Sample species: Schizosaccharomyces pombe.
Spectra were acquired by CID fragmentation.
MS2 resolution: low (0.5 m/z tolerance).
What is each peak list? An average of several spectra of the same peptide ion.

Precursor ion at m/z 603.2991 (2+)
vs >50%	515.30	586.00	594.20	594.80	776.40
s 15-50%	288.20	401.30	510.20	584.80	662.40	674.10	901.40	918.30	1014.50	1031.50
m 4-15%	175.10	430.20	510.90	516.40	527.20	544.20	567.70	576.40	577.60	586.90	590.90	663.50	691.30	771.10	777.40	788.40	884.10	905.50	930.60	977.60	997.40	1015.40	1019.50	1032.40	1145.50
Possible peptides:
  ADNENFNLIR (high)
PTMs: none; Monoisotopic mass: 1204.5836 Da; Protein match: U3 small nucleolar RNA-associated protein 20 (utp20, O60055); Organism: Schizosaccharomyces pombe; Residues the ladder does not order: none
Peak labels:
- 175.10: y(1)
- 288.20: y(2)
- 401.30: y(3)
- 430.20: b(4)
- 510.20: y(8)++
- 515.30: y(4)
- 516.40: y(4) iso1
- 527.20: b(5)-NH3
- 544.20: b(5)
- 567.70: y(9)++
- 594.20: precursor-H2O++
- 662.40: y(5)
- 663.50: y(5) iso1
- 691.30: b(6)
- 776.40: y(6)
- 777.40: y(6) iso1
- 901.40: b(8)-NH3
- 905.50: y(7)
- 918.30: b(8)
- 1014.50: b(9)-NH3
- 1015.40: b(9)-NH3 iso1
- 1019.50: y(8)
- 1031.50: b(9)
- 1032.40: b(9) iso1